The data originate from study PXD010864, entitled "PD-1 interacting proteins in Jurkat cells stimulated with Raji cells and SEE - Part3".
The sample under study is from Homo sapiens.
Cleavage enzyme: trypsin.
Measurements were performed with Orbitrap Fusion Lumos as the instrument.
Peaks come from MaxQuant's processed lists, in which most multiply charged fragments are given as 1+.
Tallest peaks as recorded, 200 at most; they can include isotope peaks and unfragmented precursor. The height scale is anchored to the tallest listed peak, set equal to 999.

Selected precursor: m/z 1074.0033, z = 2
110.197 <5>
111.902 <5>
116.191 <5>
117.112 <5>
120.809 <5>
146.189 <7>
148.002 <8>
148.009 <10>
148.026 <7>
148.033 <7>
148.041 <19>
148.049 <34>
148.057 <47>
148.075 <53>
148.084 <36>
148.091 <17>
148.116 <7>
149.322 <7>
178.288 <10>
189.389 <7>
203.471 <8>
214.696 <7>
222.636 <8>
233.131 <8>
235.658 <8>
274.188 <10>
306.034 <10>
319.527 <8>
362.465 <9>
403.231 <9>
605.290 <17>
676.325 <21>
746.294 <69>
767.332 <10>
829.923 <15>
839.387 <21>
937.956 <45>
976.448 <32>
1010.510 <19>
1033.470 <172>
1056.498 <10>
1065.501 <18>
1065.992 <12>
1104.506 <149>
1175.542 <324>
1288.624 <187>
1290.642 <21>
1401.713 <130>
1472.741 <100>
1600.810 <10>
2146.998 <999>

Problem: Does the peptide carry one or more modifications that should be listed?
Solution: Negative.

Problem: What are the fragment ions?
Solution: 274.188: y2 +VR, 403.231: y3 +E, 605.290: y5 +SD, 676.325: y6 +A, 839.387: y7 +Y, 976.448: y8 +H, 1033.470: y9 +G, 1104.506: y10 +A, 1175.542: y11 +A, 1288.624: y12 +L, 1401.713: y13 +L, 1472.741: y14 +A, 1600.810: y15 +Q, 746.294: b8, 1065.501: prec-NH3^2, 2146.998: prec

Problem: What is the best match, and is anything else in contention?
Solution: SADESGQALLAAGHYASDEVR - high

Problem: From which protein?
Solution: Spectrin alpha chain, non-erythrocytic 1 (SPTAN1, Q13813), residues 419 to 439.

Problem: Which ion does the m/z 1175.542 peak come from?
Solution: m/z 1175.542 is assigned as y11, that is, the last 11 residues (AAGHYASDEVR), charge 1+.

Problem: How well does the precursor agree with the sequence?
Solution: Calculation gives m/z 1074.0036, hence an error of -0.3 ppm.